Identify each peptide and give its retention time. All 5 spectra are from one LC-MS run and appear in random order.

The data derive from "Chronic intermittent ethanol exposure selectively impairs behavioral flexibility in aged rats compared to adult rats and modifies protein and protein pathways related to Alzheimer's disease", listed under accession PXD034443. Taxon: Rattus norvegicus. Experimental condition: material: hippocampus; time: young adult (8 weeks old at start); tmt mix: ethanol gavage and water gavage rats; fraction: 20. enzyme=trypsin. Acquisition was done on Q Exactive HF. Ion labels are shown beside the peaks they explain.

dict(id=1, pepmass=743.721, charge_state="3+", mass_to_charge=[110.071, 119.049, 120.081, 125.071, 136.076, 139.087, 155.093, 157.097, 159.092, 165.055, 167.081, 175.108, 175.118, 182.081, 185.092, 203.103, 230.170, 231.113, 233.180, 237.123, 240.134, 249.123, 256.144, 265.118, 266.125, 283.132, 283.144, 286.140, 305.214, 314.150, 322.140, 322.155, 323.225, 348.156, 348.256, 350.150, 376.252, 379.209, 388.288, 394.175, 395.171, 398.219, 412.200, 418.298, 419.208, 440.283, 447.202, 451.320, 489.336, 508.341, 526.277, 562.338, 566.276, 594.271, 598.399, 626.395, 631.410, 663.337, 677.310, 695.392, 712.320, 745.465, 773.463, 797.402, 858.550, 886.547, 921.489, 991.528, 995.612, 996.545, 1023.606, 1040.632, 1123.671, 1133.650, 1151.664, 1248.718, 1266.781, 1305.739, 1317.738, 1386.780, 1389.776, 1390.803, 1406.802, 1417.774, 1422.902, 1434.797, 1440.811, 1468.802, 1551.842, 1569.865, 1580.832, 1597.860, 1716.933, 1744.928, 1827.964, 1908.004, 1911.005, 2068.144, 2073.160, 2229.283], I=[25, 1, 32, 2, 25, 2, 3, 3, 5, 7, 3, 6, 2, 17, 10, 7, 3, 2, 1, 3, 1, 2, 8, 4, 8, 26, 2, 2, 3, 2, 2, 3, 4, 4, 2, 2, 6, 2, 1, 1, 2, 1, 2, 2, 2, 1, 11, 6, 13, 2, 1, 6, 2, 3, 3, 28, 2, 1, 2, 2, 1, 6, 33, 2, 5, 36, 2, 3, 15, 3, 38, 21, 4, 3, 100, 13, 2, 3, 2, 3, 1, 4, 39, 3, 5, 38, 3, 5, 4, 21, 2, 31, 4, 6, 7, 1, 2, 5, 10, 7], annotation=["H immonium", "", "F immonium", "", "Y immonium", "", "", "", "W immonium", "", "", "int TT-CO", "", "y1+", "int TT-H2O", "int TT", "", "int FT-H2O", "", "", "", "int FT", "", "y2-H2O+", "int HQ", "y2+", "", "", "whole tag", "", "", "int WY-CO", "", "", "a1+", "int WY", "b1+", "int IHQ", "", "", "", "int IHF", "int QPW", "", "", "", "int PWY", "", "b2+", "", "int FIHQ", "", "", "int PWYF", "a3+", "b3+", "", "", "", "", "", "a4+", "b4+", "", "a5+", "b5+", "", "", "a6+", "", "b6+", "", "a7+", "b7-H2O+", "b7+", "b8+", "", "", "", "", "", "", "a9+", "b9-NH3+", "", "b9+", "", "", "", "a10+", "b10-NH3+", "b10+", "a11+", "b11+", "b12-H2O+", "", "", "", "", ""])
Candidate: [+304.2071]-AIHFIHQPWYFTTTY
ID confidence: 99%
Recorded at 80.5 min

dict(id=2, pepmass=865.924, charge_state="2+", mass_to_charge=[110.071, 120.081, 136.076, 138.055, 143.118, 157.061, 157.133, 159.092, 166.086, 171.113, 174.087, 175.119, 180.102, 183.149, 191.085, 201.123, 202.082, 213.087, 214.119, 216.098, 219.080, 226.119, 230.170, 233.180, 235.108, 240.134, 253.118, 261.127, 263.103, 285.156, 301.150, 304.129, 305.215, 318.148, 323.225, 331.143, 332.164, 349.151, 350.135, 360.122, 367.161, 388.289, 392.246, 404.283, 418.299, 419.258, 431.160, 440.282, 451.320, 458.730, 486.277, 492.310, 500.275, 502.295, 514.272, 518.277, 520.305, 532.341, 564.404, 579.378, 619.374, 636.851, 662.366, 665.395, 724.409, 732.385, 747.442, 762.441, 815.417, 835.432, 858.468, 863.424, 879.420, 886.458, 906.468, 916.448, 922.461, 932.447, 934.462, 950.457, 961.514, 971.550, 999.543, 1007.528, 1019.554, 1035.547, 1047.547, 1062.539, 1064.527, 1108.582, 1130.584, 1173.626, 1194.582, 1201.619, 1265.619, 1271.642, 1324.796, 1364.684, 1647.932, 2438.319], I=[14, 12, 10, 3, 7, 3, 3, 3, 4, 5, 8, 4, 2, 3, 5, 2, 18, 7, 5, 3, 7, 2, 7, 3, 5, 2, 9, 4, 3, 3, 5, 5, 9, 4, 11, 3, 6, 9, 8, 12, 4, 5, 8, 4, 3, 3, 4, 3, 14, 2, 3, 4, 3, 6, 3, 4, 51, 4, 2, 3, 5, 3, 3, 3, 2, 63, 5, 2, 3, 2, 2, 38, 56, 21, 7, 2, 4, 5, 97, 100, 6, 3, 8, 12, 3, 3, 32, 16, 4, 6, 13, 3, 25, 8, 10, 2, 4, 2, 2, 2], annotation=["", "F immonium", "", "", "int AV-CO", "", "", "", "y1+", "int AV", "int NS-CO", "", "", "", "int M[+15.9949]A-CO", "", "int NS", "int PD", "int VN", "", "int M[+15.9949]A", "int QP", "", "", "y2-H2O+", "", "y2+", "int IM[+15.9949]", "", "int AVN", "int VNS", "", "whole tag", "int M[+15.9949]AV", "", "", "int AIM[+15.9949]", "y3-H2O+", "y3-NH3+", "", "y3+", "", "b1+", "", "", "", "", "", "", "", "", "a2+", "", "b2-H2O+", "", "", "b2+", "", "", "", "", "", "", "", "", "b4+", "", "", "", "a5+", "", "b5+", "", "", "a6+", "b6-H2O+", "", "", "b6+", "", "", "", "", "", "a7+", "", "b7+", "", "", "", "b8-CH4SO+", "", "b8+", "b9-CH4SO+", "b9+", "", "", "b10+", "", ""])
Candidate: [+304.2071]-SQPDMAIM[+15.9949]AVNSF
ID confidence: 99%
Recorded at 85.5 min

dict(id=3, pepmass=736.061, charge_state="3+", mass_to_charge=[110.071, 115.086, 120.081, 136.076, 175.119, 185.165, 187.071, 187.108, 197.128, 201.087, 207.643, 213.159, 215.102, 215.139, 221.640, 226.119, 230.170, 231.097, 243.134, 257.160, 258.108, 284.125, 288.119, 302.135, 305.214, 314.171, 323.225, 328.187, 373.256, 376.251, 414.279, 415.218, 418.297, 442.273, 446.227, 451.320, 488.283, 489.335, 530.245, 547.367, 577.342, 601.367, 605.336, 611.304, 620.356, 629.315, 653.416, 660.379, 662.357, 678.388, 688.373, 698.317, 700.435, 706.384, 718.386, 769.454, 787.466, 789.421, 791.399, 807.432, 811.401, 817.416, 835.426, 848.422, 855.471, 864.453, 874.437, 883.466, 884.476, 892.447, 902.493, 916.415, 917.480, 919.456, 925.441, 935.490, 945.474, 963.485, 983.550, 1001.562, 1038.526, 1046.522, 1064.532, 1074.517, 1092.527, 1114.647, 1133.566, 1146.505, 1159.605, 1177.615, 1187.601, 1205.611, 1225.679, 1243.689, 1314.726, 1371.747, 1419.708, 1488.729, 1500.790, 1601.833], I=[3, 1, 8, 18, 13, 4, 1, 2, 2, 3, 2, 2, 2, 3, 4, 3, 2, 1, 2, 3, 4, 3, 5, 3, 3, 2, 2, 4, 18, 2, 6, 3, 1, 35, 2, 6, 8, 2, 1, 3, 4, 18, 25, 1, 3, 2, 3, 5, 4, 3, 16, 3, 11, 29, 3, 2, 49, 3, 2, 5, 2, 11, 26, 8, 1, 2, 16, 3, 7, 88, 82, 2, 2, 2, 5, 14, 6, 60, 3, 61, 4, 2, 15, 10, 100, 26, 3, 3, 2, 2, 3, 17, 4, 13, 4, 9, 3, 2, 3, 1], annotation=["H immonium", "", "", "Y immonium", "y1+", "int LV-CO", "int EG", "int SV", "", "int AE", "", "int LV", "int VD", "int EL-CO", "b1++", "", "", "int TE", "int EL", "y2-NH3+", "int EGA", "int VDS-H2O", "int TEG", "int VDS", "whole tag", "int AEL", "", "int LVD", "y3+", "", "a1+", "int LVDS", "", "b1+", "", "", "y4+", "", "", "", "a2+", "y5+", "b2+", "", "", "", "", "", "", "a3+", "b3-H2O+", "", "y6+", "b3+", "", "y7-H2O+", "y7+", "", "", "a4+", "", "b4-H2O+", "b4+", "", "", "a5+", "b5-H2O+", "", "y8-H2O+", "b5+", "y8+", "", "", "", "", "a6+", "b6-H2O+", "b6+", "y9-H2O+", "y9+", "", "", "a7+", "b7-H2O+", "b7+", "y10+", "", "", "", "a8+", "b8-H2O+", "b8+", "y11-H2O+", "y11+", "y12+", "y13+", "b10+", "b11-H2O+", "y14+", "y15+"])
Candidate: [+304.2071]-HYTEGAELVDSVLDVVR
ID confidence: 99%
Recorded at 87.0 min

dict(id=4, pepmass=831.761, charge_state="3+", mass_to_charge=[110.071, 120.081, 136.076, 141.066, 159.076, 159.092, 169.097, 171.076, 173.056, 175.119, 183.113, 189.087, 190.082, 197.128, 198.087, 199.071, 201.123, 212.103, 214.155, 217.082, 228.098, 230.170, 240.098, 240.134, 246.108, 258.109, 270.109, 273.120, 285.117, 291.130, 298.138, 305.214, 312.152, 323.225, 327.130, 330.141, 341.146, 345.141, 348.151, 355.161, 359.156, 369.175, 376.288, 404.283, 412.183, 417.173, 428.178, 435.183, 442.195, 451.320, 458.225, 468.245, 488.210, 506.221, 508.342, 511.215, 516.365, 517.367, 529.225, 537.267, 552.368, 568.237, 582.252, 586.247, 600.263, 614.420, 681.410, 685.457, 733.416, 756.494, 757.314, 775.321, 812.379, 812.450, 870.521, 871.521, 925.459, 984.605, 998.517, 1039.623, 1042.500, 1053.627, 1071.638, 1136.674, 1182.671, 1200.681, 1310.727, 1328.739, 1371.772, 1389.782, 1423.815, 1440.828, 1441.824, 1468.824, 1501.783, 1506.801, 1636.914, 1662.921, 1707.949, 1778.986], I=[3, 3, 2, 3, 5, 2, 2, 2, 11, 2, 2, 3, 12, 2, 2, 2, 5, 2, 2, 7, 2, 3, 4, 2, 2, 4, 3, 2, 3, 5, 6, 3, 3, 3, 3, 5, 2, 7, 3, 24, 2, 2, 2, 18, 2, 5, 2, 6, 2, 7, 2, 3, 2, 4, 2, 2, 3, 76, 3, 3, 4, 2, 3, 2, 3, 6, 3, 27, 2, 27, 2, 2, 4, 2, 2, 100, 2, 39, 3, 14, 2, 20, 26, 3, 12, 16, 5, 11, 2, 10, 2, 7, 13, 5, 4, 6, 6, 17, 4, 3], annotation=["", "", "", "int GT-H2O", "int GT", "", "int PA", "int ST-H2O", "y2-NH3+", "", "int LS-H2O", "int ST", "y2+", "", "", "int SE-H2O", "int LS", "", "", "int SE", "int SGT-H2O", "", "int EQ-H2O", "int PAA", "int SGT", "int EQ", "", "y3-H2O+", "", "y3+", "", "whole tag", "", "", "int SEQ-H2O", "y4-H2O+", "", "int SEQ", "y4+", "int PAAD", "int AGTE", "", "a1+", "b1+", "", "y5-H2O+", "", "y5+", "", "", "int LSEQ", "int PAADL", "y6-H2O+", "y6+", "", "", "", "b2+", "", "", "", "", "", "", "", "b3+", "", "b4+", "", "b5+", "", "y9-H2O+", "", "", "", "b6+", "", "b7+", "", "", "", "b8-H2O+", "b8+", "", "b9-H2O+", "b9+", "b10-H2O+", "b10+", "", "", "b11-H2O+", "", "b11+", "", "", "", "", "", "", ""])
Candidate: [+304.2071]-VIPAADLSEQISTAGTEASGTGN
ID confidence: 99%
Recorded at 88.2 min

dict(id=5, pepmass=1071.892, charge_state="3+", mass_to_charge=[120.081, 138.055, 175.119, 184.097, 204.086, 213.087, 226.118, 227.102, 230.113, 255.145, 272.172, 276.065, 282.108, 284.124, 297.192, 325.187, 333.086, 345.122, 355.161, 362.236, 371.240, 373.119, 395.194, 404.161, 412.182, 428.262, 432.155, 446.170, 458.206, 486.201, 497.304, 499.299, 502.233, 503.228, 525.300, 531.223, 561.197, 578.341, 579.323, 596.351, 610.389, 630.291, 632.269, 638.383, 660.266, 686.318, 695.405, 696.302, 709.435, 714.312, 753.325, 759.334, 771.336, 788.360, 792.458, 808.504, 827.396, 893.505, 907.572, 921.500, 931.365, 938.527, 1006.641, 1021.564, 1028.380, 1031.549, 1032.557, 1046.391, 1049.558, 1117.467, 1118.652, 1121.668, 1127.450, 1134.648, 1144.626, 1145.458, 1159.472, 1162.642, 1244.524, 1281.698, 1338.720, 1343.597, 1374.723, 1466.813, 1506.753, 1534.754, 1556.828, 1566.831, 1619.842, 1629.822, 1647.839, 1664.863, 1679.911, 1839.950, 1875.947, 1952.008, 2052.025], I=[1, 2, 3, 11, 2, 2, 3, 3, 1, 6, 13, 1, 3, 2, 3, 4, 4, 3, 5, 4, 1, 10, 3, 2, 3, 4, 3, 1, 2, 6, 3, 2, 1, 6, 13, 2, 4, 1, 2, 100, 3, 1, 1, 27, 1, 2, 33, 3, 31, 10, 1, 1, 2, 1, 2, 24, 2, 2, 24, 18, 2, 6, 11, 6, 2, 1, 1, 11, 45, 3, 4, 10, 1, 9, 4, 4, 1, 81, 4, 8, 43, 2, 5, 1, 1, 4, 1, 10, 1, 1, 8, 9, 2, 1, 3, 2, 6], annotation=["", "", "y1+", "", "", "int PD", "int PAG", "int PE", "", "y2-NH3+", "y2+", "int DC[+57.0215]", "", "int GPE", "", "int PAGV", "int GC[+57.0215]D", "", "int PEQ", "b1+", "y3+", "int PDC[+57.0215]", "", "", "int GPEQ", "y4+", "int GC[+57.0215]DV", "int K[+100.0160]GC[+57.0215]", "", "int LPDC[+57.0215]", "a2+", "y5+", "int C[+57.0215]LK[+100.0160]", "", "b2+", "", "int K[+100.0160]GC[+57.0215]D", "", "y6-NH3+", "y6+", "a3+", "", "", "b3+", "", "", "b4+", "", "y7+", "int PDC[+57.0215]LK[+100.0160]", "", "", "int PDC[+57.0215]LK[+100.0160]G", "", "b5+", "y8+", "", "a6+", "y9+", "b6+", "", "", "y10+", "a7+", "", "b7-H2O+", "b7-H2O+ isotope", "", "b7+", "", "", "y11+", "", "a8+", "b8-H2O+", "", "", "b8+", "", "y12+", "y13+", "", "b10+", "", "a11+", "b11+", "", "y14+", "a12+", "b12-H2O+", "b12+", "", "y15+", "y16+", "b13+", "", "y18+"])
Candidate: [+304.2071]-GYLGPEQLPDC[+57.0215]LK[+100.0160]GC[+57.0215]DVVVIPAGVPR
ID confidence: 90%
Recorded at 94.7 min